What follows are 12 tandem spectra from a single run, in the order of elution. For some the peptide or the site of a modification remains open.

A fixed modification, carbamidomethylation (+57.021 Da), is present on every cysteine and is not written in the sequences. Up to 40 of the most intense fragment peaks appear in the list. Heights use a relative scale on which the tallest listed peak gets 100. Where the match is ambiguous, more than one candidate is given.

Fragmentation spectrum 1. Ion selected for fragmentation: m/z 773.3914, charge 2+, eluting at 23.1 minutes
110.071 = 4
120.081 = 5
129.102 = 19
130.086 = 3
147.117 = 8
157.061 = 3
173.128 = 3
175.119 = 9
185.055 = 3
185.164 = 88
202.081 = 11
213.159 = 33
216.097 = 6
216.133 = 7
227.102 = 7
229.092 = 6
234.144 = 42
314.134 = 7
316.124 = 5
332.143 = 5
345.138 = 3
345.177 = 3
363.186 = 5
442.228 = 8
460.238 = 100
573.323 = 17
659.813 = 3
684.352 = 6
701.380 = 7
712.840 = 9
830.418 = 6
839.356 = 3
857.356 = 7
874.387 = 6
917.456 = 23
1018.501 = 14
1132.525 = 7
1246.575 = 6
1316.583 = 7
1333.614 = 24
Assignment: VISNNTSEQLPESK, probability 0.99
Chemical formula: C64H108N18O26
Species: Phaeodactylum tricornutum
Fragment annotation: 129.102 is y1-18; 130.086 is y1-17; 185.164 is a2; 202.081 is internal-SN; 213.159 is b2; 216.097 is internal-NT; 216.133 is y2-18; 227.102 is internal-PE; 229.092 is internal-NN; 234.144 is y2; 314.134 is internal-PES; 316.124 is internal-SNN; 345.138 is internal-SEQ; 345.177 is y3-18; 363.186 is y3; 442.228 is y4-18; 460.238 is y4; 573.323 is y5; 684.352 is y6-17; 701.380 is y6; 830.418 is y7; 917.456 is y8; 1018.501 is y9; 1246.575 is y11; 1316.583 is y12-17; 1333.614 is y12

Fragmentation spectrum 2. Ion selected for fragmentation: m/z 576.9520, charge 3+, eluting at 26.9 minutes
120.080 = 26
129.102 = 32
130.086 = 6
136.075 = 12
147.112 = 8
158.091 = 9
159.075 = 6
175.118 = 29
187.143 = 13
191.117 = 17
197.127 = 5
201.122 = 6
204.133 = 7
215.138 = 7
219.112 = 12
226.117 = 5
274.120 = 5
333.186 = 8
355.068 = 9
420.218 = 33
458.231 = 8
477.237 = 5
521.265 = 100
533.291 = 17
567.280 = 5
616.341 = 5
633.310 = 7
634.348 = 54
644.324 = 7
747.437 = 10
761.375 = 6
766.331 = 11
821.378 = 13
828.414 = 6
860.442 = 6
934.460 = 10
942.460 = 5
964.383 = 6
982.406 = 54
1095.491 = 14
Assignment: KFSGSGSDTDIITSSAR, probability 0.90
Chemical formula: C71H117N21O29
Species: Phaeodactylum tricornutum
Fragment annotation: 120.080 is F immonium; 158.091 is y1-17; 159.075 is internal-SA; 175.118 is y1; 187.143 is internal-IT-28; 197.127 is internal-IT-18; 215.138 is internal-IT; 333.186 is y3; 420.218 is b4; 521.265 is y5; 616.341 is y6-18; 634.348 is y6; 747.437 is y7; 766.331 is b8; 982.406 is b10; 1095.491 is b11

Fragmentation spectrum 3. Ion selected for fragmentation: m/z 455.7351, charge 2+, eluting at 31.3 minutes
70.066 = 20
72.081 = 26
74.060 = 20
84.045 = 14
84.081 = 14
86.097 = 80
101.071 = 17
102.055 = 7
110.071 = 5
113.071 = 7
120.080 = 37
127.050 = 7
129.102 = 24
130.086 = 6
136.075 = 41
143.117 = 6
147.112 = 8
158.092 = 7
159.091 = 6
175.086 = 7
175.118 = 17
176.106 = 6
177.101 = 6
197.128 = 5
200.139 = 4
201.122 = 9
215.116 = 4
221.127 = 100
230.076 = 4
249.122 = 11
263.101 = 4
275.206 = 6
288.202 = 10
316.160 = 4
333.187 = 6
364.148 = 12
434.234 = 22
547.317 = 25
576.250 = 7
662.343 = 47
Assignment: TFDITTGR, probability 0.99
Chemical formula: C39H63N11O14
Fragment annotation: 74.060 is a1; 86.097 is L/I immonium; 120.080 is F immonium; 158.092 is y1-17; 175.118 is y1; 215.116 is y2-17; 221.127 is a2; 249.122 is b2; 263.101 is internal-FD; 316.160 is y3-17; 333.187 is y3; 364.148 is b3; 434.234 is y4; 547.317 is y5; 662.343 is y6

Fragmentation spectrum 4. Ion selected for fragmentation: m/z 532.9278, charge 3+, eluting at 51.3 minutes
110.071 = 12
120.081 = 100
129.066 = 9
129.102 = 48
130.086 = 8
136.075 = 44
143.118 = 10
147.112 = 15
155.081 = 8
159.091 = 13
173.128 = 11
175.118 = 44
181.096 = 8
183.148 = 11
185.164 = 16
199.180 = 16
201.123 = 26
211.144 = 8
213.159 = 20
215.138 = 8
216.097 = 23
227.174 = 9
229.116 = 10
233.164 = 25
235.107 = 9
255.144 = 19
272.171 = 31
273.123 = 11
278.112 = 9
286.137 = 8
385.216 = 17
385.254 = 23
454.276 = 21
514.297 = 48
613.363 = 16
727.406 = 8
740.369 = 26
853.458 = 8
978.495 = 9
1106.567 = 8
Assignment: TNYSFADANVEIPR, probability 0.99
Chemical formula: C70H105N19O24
Species: Phaeodactylum tricornutum
Fragment annotation: 120.081 is F immonium; 136.075 is Y immonium; 175.118 is y1; 183.148 is internal-IP-28; 201.123 is internal-VE-28; 211.144 is internal-IP; 216.097 is b2; 229.116 is internal-VE; 235.107 is internal-SF; 255.144 is y2-17; 272.171 is y2; 278.112 is internal-NY; 385.254 is y3; 514.297 is y4; 613.363 is y5; 727.406 is y6

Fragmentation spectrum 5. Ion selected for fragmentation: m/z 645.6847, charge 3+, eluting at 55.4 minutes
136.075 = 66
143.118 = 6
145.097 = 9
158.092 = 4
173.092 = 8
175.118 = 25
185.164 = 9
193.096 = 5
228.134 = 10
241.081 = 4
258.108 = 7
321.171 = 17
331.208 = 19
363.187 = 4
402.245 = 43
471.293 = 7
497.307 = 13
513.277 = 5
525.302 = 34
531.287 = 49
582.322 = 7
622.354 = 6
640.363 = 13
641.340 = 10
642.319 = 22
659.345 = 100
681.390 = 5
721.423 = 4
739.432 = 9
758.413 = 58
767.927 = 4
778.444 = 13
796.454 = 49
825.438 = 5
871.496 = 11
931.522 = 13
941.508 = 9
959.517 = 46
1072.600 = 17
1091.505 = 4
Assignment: TAIDGVVDKFKDIAVTDK, probability 0.60 / none of these, probability 0.40
Fragment annotation: 145.097 is a2; 173.092 is b2; 363.187 is y3; 767.927 is y14(2+); 825.438 is y15(2+); 871.496 is y8-18

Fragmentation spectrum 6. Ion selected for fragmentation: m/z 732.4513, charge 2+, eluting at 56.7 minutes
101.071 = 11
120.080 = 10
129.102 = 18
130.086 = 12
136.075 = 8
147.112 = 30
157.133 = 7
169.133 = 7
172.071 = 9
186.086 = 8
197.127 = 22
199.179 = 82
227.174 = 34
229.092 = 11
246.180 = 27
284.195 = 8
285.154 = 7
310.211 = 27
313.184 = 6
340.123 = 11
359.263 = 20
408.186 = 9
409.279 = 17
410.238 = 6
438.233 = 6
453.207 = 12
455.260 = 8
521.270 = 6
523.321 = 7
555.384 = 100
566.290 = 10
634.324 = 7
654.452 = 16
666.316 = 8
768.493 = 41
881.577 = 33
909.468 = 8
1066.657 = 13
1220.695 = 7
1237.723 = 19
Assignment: LLGNGQINVPVIVK, probability 0.99
Chemical formula: C67H118N18O18
Species: Phaeodactylum tricornutum
Fragment annotation: 101.071 is Q immonium; 129.102 is y1-18; 130.086 is y1-17; 147.112 is y1; 169.133 is internal-VP-28; 172.071 is internal-GN; 186.086 is internal-GQ; 197.127 is internal-VP; 199.179 is a2; 227.174 is b2; 229.092 is internal-GNG; 246.180 is y2; 284.195 is b3; 285.154 is internal-LGN; 310.211 is internal-PVI; 359.263 is y3; 409.279 is internal-VPVI; 410.238 is internal-NVPV; 438.233 is b5-17; 455.260 is b5; 555.384 is y5; 566.290 is b6-17; 654.452 is y6; 768.493 is y7; 881.577 is y8; 1066.657 is y10; 1220.695 is y12-17; 1237.723 is y12

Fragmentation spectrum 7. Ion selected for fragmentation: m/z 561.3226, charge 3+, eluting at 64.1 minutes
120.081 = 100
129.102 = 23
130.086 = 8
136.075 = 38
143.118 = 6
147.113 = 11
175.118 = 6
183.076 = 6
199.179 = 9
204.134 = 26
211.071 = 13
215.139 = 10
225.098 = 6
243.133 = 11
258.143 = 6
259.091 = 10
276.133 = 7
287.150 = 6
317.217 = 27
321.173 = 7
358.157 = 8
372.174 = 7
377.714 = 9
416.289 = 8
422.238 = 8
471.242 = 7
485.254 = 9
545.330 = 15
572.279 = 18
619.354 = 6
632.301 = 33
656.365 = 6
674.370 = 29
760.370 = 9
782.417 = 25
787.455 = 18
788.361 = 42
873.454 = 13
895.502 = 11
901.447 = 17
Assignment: YALHSPLLLEEVLGK, probability 0.99
Chemical formula: C79H128N18O22
Species: Phaeodactylum tricornutum
Fragment annotation: 129.102 is y1-18; 130.086 is y1-17; 136.075 is Y immonium; 147.113 is y1; 204.134 is y2; 215.139 is internal-LE-28; 225.098 is internal-HS; 243.133 is internal-LE; 259.091 is internal-EE; 317.217 is y3; 372.174 is internal-LEE; 416.289 is y4; 471.242 is internal-LEEV; 485.254 is b4; 545.330 is y5; 572.279 is b5; 656.365 is y6-18; 674.370 is y6; 782.417 is b7; 787.455 is y7; 895.502 is b8

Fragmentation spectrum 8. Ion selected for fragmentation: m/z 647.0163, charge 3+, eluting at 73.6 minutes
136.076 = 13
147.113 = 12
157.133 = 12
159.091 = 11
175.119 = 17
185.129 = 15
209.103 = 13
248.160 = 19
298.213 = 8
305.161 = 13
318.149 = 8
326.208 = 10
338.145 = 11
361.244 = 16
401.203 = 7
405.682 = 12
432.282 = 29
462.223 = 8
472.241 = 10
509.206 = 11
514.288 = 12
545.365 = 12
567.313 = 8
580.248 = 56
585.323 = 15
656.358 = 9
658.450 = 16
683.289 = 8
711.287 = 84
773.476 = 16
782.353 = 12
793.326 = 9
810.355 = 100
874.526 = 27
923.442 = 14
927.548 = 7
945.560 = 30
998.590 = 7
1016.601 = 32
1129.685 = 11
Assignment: AHEGNAMVIAATDLLALTK, probability 0.99
Chemical formula: C84H143N23O27S
Species: Phaeodactylum tricornutum
Fragment annotation: 147.113 is y1; 157.133 is internal-IA-28; 185.129 is internal-IA; 209.103 is b2; 248.160 is y2; 298.213 is internal-LLA; 338.145 is b3; 361.244 is y3; 401.203 is internal-ATDL; 405.682 is b8(2+); 432.282 is y4; 462.223 is b9(2+); 509.206 is b5; 545.365 is y5; 580.248 is b6; 658.450 is y6; 683.289 is a7; 711.287 is b7; 773.476 is y7; 793.326 is b8-17; 810.355 is b8; 874.526 is y8; 923.442 is b9; 927.548 is y9-18; 945.560 is y9; 998.590 is y10-18; 1016.601 is y10; 1129.685 is y11

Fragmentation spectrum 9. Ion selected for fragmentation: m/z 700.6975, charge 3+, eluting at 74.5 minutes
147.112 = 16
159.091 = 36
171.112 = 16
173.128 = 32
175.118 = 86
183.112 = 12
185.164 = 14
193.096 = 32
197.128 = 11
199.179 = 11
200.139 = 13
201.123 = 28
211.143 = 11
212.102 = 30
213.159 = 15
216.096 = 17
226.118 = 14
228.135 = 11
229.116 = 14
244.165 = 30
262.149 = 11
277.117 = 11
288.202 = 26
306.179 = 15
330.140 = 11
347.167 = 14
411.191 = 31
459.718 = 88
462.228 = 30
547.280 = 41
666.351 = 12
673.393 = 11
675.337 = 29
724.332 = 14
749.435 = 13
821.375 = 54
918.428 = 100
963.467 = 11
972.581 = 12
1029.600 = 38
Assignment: IVVNGPAGVFEVPPFDEGTR, probability 0.90
Chemical formula: C96H146N24O29
Species: Phaeodactylum tricornutum
Fragment annotation: 175.118 is y1; 185.164 is a2; 197.128 is internal-VP; 201.123 is internal-EV-28; 213.159 is b2; 226.118 is internal-GPA; 228.135 is internal-AGV; 229.116 is internal-EV; 277.117 is internal-FE; 411.191 is y7(2+); 459.718 is y8(2+); 462.228 is y4; 821.375 is y7; 918.428 is y8

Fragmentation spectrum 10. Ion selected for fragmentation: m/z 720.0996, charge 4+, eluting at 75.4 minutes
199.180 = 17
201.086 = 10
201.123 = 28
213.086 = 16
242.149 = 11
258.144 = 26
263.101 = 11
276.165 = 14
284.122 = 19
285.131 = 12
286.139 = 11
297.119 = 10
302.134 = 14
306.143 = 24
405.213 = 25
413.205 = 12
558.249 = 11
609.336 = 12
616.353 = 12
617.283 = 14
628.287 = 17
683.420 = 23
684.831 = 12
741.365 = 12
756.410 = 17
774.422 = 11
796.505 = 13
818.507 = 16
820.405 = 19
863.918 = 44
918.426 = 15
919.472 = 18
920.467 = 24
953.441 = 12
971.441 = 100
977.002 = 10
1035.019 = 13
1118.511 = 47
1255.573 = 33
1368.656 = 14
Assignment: YGALQEEFSTELIM(ox)NMSLRSEEKR, probability 0.35 / YGALQEEFSTELIMNM(ox)SLRSEEKR, probability 0.25 / none of these, probability 0.40
Positional isomers that this scan does not fully resolve.
Fragment annotation (top candidate): 405.213 is b4; 1035.019 is y17-18(2+); 1368.656 is b12

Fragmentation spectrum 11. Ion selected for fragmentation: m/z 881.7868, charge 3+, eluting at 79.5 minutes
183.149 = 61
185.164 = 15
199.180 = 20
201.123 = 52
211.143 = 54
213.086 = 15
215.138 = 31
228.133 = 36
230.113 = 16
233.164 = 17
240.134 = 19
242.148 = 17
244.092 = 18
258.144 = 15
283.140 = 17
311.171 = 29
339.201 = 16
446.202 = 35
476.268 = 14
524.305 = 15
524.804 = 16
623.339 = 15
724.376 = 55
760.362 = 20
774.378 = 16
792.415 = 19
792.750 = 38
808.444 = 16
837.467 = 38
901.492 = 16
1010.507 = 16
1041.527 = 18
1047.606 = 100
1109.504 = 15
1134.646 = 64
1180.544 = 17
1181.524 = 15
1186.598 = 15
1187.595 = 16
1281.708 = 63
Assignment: AVSAAYAGQGSQDGVFSPLLTFDLTK, probability 0.90
Chemical formula: C119H183N29O39
Species: Phaeodactylum tricornutum
Fragment annotation: 230.113 is internal-SAA; 240.134 is b3-18; 258.144 is b3; 311.171 is b4-18; 476.268 is y4; 524.305 is y9(2+); 524.804 is y9(2+) 13C; 623.339 is y5; 724.376 is y6; 837.467 is y7; 1047.606 is y9; 1134.646 is y10; 1281.708 is y11

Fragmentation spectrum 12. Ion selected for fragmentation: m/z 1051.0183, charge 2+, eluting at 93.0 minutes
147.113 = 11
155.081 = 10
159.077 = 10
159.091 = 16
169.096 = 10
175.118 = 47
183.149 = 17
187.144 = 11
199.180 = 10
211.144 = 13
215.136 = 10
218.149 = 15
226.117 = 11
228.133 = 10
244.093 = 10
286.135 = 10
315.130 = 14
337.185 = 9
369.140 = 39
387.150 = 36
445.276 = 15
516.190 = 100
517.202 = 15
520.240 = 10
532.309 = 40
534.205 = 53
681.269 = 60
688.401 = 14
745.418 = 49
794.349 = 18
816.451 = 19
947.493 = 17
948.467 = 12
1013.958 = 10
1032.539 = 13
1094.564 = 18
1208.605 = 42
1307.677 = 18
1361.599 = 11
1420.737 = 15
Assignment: (ac)-SSSTEFLVNFMAGGVSGAVAK, probability 0.99
Chemical formula: C92H145N23O31S
Species: Phaeodactylum tricornutum
Fragment annotation: 147.113 is y1; 218.149 is y2; 228.133 is internal-GAV; 387.150 is b4-18; 445.276 is y5; 516.190 is b5-18; 532.309 is y6; 534.205 is b5; 681.269 is b6; 688.401 is y8; 745.418 is y9; 794.349 is b7; 816.451 is y10; 947.493 is y11; 1094.564 is y12; 1208.605 is y13; 1307.677 is y14; 1420.737 is y15

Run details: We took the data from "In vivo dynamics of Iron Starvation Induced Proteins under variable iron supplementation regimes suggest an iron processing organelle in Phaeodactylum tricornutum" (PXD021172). The sample was sourced from Phaeodactylum tricornutum. Sample details: material: cells. Protein cleavage by trypsin. For these measurements the instrument was Q Exactive Plus.